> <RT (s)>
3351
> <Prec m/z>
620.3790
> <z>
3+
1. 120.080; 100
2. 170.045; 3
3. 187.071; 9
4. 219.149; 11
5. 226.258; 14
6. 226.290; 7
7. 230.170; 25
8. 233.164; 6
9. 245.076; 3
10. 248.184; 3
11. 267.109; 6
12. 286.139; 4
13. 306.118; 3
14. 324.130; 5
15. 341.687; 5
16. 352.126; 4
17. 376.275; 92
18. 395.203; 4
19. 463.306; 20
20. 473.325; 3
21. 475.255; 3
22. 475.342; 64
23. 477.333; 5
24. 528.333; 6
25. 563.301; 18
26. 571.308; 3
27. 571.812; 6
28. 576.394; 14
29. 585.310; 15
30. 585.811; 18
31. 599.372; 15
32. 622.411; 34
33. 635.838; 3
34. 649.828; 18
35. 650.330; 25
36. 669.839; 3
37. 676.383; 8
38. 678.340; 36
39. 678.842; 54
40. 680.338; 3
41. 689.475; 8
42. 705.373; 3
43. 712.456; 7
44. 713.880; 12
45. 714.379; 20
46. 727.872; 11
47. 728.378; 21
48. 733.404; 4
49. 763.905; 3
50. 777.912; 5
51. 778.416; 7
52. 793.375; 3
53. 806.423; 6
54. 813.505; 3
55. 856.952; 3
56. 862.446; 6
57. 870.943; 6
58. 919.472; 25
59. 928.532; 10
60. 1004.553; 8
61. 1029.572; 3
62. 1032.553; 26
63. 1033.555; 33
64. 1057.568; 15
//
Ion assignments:
y1 +K[TMT6plex]	376.275
y2 +S	463.306
y3 +L	576.394
y4 +L	689.475
b3 +[TMT6plex]-QGL	528.333
b4 +A	599.372
b5 +I	712.456
b6 +T	813.505
b7 +D	928.532
b8 +E	1057.568
a8	1029.572
tag ion	230.170
Peptide: [TMT6plex]-QGLAITDEILLSK[TMT6plex]
ID confidence: 0.99
Other candidates: -
Monoisotopic mass: 1858.1181 Da
Backbone bonds with an ion: 10 of 12
Taxon: Homo sapiens

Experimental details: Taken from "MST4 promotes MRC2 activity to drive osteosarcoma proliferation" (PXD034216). Organism of origin: Homo sapiens. Recorded for this sample: strain: SaOS-2; material: osteosarcoma cells; tmt mix: MST4 overexpression and empty vector control, three replicates each. Proteolysis: trypsin. Acquisition details: instrument Orbitrap Fusion, fragmentation HCD.